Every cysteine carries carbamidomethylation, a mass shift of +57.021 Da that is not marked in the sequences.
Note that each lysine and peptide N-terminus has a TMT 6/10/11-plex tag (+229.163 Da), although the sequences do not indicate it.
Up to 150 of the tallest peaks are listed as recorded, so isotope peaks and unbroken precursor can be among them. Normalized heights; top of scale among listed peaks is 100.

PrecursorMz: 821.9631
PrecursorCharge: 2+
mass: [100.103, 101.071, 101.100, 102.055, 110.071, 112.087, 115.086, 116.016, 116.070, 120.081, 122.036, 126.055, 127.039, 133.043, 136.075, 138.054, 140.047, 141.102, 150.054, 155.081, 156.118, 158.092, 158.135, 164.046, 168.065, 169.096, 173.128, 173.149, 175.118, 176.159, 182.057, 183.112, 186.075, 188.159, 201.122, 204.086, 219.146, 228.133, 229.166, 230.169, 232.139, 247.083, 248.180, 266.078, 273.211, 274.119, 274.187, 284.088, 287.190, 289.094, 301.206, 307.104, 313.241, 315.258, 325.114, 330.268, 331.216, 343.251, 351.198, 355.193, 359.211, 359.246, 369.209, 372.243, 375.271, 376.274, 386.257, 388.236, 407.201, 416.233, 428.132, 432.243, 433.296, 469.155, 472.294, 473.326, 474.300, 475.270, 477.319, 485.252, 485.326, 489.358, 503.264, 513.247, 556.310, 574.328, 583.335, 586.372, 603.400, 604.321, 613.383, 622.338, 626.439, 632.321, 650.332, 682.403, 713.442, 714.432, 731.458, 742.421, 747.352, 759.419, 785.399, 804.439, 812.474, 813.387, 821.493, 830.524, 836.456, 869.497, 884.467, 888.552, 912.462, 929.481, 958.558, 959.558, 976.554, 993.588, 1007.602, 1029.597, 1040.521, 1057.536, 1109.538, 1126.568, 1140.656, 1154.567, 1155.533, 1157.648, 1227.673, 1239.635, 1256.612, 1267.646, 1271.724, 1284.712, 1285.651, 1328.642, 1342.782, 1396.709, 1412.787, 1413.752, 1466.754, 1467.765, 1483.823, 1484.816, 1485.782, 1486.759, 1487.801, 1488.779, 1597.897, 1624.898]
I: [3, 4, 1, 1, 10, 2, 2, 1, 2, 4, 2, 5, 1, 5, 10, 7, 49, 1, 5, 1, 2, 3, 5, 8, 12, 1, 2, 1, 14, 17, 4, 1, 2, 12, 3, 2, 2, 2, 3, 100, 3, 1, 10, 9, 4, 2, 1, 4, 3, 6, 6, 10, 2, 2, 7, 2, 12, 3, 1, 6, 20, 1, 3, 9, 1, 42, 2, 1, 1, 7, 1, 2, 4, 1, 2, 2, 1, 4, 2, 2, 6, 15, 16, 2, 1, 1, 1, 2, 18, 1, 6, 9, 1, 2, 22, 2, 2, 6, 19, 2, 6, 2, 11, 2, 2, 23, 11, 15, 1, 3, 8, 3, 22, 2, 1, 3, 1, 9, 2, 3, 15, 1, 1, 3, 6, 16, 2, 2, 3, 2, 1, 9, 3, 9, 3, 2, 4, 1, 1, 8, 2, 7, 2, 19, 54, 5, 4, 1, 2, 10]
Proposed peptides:
1. EGSFYVQNLK (near certain, 99%)
Elemental formula: C70[13C]8H121N15[15N]2O21
Bonds covered: 9 of 9
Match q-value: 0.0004
From protein: Kinesin-like protein 6 (NEMVEDRAFT_v1g245960, A7SL10)
Protein positions: 183-192
Precursor neutral mass: 1641.912 Da
Labelled peaks: 101.071 (immonium Q); 102.055 (immonium E); 120.081 (immonium F); 136.075 (immonium Y); 230.169 (whole tag); 331.216 (a1); 359.211 (b1); 359.246 (y1-NH3); 376.274 (y1); 388.236 (a2); 416.233 (b2); 475.270 (a3); 485.252 (b3-H2O); 489.358 (y2); 503.264 (b3); 586.372 (y3-NH3); 603.400 (y3); 622.338 (a4); 632.321 (b4-H2O); 650.332 (b4); 714.432 (y4-NH3); 731.458 (y4); 785.399 (a5); 813.387 (b5); 830.524 (y5); 884.467 (a6); 912.462 (b6); 976.554 (y6-NH3); 993.588 (y6); 1040.521 (b7); 1126.568 (a8); 1140.656 (y7); 1154.567 (b8); 1267.646 (b9); 1284.712 (y9)

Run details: The biological source of the sample is Nematostella vectensis. Recorded for this sample: material: decellularized mesoglea (extracellular matrix). For digestion, trypsin was used. Data acquired on Q Exactive.